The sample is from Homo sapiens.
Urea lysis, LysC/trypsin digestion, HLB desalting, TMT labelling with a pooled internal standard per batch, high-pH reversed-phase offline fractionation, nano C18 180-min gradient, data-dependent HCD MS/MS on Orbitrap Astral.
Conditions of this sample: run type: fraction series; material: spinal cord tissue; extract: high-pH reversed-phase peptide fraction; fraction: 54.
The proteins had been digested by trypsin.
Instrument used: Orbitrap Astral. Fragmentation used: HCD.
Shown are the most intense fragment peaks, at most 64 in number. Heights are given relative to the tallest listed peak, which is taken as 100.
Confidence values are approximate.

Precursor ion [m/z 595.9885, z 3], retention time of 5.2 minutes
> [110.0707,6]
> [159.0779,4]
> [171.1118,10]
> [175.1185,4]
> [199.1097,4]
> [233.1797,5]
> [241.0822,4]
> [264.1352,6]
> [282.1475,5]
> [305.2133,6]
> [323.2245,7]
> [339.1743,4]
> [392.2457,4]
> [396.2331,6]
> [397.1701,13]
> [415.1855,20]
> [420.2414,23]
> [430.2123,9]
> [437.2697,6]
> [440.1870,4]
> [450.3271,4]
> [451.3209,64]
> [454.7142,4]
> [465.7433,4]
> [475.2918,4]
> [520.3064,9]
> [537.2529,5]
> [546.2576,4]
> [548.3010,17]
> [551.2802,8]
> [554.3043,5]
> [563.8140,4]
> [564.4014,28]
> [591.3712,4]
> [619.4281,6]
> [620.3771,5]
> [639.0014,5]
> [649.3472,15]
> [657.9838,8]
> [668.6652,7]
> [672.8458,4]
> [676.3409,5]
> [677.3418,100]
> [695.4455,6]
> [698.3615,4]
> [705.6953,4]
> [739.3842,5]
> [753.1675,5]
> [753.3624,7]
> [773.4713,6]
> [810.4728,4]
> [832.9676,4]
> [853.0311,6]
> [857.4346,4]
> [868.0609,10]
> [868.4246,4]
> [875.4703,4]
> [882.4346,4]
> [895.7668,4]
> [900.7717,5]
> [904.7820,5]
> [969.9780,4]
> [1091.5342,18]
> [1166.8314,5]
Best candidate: [TMTpro]-DQEPTTDMLK[TMTpro] (prob. 0.99)
Bonds covered: 7 of 9
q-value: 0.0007
From protein: Microtubule-associated protein 2 (MAP2, P11137)
Position in protein: 486-495
Protein's organism: Homo sapiens
Observed mass: 1784.944 Da
Fragment ions: int PT-CO = 171.1118, int PT = 199.1097, intact tag = 305.2133, a1 = 392.2457, int PTTD = 415.1855, b1 = 420.2414, y1 = 451.3209, a2 = 520.3064, b2 = 548.3010, y2 = 564.4014, a3 = 649.3472, b3 = 677.3418, y3 = 695.4455, y4 = 810.4728, b5-H2O = 857.4346